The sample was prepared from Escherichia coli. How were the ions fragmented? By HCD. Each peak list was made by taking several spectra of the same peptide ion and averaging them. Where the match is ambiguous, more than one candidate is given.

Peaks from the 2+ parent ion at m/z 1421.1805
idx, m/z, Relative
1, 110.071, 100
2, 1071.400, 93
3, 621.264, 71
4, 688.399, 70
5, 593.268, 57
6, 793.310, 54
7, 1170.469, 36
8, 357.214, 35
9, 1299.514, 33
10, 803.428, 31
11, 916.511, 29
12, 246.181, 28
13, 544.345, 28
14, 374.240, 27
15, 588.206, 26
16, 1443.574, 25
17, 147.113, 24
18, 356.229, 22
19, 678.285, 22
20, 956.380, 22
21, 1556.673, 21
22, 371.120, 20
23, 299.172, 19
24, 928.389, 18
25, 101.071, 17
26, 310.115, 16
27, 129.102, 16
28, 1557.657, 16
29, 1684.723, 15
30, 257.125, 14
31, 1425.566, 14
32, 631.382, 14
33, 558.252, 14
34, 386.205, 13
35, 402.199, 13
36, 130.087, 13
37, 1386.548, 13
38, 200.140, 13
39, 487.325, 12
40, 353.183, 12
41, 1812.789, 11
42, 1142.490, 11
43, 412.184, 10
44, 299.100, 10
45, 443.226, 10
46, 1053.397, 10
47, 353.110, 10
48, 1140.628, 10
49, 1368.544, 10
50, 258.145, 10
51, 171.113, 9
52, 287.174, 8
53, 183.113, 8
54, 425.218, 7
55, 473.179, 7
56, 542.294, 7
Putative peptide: Q(-17.03)SN(+0.98)GLHGDYDVESGLQQLLDGSGLQVK (99%)
Modifications: cyclisation to pyroglutamate on Q1 and deamidation on N3; Formula: C121H189N33O46; Backbone bonds with an ion: 20 of 26; From protein: Fe(3+) dicitrate transport protein FecA (fecA, P13036); Position in protein: 69-95; Residues the ladder does not order: Q1-G4, L5-H6, L15-Q16, Q17-L18
Annotated peaks: 101.071 imm(Q), 110.071 imm(H), 129.102 y1-H2O, 130.087 y1-NH3, 147.113 y1, 171.113 int(GL), 246.181 y2, 257.125 int(QQ), 258.145 int(SGL), 299.172 int(GLQ), 310.115 int(HGD), 353.110 b4-H2O, 356.229 y3-H2O, 357.214 y3-NH3, 371.120 b4, 374.240 y3, 386.205 int(SGLQ), 473.179 int(HGDY), 487.325 y4, 544.345 y5, 593.268 a6, 621.264 b6, 631.382 y6, 678.285 b7, 688.399 y7, 793.310 b8, 803.428 y8, 916.511 y9, 928.389 a9, 956.380 b9, 1053.397 b10-H2O, 1071.400 b10, 1140.628 y11-NH3, 1142.490 a11, 1170.469 b11, 1299.514 b12, 1368.544 b13-H2O, 1386.548 b13, 1425.566 b14-H2O, 1443.574 b14, 1684.723 b16